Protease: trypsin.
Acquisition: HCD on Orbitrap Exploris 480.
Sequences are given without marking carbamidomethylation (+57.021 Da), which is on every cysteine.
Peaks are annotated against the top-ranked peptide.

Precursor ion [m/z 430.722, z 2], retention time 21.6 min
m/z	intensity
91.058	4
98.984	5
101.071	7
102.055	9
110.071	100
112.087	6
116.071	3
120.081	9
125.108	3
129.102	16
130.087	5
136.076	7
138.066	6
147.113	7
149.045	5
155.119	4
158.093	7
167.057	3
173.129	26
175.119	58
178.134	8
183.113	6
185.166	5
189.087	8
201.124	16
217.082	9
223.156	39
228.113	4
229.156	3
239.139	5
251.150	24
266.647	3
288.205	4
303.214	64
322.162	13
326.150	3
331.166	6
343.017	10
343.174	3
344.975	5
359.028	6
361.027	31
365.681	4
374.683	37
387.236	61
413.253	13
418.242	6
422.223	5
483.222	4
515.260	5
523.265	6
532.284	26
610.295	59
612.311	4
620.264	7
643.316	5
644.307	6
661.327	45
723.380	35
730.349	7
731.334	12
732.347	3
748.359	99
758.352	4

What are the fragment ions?
110.071 imm(H) | 610.295 y5 | 175.119 y1 | 223.156 a2 | 723.380 y6 | 251.150 b2 | 158.093 y1-NH3 | 101.071 imm(Q) | 136.076 imm(Y) | 112.087 imm(R-NH3) | 523.265 y4 | 343.174 y3-NH3

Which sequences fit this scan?
HLSYQGR 0.98